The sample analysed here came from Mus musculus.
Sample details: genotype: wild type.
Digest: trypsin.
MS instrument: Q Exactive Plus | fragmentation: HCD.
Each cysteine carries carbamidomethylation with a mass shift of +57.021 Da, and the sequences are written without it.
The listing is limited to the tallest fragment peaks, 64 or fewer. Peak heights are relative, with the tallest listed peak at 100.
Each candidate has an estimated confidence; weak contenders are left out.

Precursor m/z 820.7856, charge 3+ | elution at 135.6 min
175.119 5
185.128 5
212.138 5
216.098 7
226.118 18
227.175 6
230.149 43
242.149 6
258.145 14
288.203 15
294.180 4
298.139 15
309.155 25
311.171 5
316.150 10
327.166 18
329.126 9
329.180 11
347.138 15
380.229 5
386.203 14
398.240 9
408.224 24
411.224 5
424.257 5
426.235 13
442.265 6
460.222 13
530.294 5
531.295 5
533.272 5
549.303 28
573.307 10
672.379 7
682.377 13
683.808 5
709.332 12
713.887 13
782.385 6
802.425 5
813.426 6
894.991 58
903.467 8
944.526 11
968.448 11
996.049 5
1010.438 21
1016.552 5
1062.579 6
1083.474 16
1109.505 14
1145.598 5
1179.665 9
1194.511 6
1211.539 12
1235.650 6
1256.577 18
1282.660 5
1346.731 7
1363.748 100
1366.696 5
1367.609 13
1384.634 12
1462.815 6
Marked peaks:
int. PGA 226.118
y2-18 230.149
int. PQT-18 309.155
int. SQL-18 311.171
int. PQT 327.166
b3-18 329.126
int. SQL 329.180
b3 347.138
int. PGATV 426.235
int. SQLL 442.265
b4 460.222
y5 530.294
b5 573.307
b6 672.379
y12^2+ 682.377
y7 813.426
y17^2+ 894.991
y18^2+ 944.526
y10 1179.665
y12-17 1346.731
y12 1363.748
y13 1462.815
Ranking:
* MSQLLVPGATVPSPLRPWGPQTK, 0.90
Molecular formula: C112H182N30O30S
Calculated monoisotopic mass: 2459.3359 Da
Share of listed intensity explained: 50%
Bond coverage: 9 of 22
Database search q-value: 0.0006
Protein: Synapsin-3 (Syn3, Q8JZP2)
Residues: 392-414